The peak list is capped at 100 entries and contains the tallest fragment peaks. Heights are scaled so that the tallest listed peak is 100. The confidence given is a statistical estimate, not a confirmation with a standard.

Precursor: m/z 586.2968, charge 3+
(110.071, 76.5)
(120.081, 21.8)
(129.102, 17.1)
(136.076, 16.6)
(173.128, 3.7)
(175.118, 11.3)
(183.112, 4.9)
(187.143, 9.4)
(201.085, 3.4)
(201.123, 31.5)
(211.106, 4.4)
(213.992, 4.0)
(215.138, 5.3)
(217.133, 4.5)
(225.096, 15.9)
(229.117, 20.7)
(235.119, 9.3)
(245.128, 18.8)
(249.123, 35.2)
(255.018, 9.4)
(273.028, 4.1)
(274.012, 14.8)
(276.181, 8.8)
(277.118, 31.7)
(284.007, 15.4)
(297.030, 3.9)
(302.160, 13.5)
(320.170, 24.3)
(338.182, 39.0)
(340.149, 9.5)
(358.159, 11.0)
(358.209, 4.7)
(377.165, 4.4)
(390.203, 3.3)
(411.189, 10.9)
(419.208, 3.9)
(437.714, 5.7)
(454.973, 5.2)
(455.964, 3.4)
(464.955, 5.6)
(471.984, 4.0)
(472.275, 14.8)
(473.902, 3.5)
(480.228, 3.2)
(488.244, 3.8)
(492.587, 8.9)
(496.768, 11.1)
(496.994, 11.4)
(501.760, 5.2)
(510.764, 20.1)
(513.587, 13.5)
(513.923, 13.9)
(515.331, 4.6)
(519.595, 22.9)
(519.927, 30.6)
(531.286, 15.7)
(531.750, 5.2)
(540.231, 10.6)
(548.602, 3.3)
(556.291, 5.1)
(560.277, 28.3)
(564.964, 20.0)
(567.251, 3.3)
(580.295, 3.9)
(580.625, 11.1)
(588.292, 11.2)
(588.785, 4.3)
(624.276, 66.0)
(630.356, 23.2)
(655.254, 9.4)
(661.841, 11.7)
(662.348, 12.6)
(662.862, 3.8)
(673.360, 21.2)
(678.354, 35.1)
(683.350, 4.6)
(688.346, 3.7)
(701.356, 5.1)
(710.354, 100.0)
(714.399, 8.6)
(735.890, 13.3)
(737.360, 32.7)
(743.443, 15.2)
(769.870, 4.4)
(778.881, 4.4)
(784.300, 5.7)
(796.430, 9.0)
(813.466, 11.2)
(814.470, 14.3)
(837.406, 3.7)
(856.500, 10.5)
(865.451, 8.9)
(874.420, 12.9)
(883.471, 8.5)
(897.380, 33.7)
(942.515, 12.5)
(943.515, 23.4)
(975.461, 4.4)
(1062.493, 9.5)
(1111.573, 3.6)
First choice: LSHPFLSTHLGSSM(ox)AR
Chance of being right: 0.99
PTMs: oxidation on M14
Calculated mass: 1755.8726 Da
Cleavages seen: 13 of 15
Taxon: Homo sapiens
Residues the ladder does not order: S13-A15
Ion assignments:
ion	m/z
y13^2+	710.354
immonium H	110.071
y6	624.276
b3	338.182
y13-64^2+	678.354
y7	737.360
b2	201.123
y14^3+ 13C	519.927
y6-64	560.277
b3-18	320.170
y14^3+	519.595
immonium F	120.081
y7-64	673.360
b9^2+	510.764
precursor-64^3+	564.964
y8	874.420
y12^2+ 13C	662.348
y12^2+	661.841
y1	175.118
y11^2+	588.292
precursor-17^3+	580.625
y10	1062.493
b8-18	865.451
b8	883.471
y8^2+	437.714
y10^2+	531.750
b9-18^2+	501.760
y13-18^2+	701.356
b2-18	183.112
internal PFL	358.209
internal PFLSTH	683.350
y14-18^2+	769.870
y9	975.461
y14^2+	778.881
precursor-18^3+	580.295
y9^2+	488.244
a2	173.128
y13^3+	473.902
y15^3+	548.602
y5	567.251
y4	480.228

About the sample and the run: The biological source of the sample is Homo sapiens. Peptides were fragmented with HCD.